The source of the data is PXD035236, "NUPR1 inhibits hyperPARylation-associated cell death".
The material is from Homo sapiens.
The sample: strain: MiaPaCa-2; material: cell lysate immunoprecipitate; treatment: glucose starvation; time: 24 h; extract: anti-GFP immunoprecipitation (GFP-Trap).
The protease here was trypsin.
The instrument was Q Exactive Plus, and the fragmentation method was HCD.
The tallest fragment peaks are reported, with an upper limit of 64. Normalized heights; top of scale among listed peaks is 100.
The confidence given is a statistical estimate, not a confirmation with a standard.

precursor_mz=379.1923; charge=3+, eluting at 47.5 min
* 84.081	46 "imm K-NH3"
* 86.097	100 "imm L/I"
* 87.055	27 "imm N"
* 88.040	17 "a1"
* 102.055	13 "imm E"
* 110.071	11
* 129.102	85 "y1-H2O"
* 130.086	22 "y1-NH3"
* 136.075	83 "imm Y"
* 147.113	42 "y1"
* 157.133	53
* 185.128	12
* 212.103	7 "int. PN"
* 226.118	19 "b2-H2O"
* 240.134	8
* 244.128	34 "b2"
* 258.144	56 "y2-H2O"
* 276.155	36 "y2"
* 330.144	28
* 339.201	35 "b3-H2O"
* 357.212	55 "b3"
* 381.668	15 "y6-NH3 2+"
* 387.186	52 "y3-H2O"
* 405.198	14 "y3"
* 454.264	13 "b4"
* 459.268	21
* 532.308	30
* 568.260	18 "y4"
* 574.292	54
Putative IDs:
1) DKLPNYEEK (confidence 99%)
Modifications: none | Chemical formula: C50H78N12O18 | Precursor mass error: -0.6 ppm | Explained intensity: 78% | Bonds covered: 7 of 8 | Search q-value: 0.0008 | Neutral mass: 1134.555 Da | Stretches of unproven order: D1-K2